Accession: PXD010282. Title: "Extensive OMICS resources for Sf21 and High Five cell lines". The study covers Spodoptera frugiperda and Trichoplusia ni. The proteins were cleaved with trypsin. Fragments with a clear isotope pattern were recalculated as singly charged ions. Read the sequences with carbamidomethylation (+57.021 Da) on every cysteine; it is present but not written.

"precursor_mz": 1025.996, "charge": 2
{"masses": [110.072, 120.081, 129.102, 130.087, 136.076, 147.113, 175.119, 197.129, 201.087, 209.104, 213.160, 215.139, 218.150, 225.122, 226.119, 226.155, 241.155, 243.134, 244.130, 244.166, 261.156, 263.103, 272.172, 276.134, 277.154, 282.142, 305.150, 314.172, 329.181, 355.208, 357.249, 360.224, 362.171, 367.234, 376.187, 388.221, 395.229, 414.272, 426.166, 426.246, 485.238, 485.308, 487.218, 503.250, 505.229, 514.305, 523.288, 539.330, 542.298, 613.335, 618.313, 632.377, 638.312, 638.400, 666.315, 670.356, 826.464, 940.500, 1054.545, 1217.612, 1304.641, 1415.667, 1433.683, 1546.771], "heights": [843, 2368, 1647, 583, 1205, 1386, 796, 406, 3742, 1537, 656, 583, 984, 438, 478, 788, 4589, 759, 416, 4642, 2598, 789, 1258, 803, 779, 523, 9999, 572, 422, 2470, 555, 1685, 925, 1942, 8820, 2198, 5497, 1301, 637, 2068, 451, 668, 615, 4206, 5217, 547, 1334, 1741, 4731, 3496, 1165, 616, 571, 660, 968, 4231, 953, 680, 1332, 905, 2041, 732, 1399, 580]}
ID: (+27.99)-YLAELESYNNGMVLAHAK (85%)
Chemical formula: C91H139N23O29S
Bond coverage: 15 of 17
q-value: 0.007
Observed mass: 2049.977 Da
Peak labels: 110.072 is imm H | 129.102 is y1-H2O+ | 130.087 is y1-NH3+ | 136.076 is imm Y | 147.113 is y1+ | 201.087 is internal AE | 209.104 is internal AH | 213.160 is internal VL | 215.139 is internal EL-CO | 218.150 is y2+ | 225.122 is internal EL-H2O | 243.134 is internal EL | 277.154 is a2+ | 305.150 is b2+ | 314.172 is internal LAE | 355.208 is y3+ | 376.187 is b3+ | 426.246 is y4+ | 487.218 is b4-H2O+ | 505.229 is b4+ | 539.330 is y5+ | 618.313 is b5+ | 638.400 is y6+ | 826.464 is y8+ | 940.500 is y9+ | 1054.545 is y10+ | 1217.612 is y11+ | 1304.641 is y12+ | 1415.667 is y13-H2O+ | 1433.683 is y13+ | 1546.771 is y14+